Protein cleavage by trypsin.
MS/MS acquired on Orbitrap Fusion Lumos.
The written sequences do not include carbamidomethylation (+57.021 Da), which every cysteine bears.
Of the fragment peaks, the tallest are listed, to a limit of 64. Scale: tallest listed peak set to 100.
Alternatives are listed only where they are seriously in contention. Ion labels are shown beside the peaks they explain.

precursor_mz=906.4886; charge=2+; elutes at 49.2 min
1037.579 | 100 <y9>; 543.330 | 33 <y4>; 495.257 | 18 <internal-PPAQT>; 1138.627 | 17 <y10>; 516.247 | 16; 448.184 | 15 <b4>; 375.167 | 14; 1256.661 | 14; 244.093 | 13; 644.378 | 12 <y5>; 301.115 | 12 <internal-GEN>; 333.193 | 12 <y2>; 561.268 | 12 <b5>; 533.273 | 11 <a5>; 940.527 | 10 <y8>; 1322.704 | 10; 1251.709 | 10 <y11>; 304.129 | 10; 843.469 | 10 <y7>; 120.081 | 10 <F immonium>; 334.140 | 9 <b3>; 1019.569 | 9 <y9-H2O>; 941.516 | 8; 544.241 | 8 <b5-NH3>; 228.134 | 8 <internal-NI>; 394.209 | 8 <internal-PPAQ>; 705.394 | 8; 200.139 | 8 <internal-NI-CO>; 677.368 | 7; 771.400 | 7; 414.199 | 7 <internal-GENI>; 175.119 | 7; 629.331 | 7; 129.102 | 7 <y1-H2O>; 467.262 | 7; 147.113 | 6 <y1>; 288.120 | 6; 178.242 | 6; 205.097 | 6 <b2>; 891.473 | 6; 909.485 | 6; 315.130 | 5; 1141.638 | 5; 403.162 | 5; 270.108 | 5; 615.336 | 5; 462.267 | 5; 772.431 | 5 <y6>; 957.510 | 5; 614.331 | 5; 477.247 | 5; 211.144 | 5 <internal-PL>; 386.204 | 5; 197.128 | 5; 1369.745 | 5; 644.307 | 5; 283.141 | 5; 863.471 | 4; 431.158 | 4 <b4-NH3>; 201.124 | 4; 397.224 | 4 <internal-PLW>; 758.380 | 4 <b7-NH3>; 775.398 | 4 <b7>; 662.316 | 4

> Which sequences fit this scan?
FGENILTPPAQTPLWK (prob. 99%)
Further peaks fit a co-eluting peptide: DQAEIDALNAQINELR (2+), giving y1 at 175.119, b2 at 244.093, b3 at 315.130, y8 at 957.510, y10 at 1141.638, y11 at 1256.661, y12 at 1369.745